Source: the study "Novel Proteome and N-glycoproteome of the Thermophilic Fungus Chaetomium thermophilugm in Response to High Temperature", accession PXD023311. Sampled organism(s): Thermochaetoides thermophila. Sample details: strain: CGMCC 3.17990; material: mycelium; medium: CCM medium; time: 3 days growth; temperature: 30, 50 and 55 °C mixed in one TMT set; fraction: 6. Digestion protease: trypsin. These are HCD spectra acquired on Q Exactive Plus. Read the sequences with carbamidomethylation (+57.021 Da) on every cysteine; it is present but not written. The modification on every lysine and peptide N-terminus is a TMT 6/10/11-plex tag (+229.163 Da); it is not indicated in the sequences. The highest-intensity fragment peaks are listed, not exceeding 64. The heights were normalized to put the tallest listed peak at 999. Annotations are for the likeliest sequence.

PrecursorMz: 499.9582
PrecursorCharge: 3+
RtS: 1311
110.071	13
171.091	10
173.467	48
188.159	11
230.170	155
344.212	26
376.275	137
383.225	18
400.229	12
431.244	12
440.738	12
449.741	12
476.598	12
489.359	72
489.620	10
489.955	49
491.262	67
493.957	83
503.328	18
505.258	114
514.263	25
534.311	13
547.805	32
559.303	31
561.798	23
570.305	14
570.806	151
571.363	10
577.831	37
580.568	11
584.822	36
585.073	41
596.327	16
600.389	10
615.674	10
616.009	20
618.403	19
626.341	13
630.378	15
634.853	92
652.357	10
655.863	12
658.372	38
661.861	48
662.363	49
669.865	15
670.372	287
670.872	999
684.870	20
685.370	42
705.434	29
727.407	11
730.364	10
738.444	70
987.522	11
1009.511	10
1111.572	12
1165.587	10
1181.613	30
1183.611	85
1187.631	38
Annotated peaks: no assignments
Peptide candidates: none found
Measured neutral mass: 1496.853 Da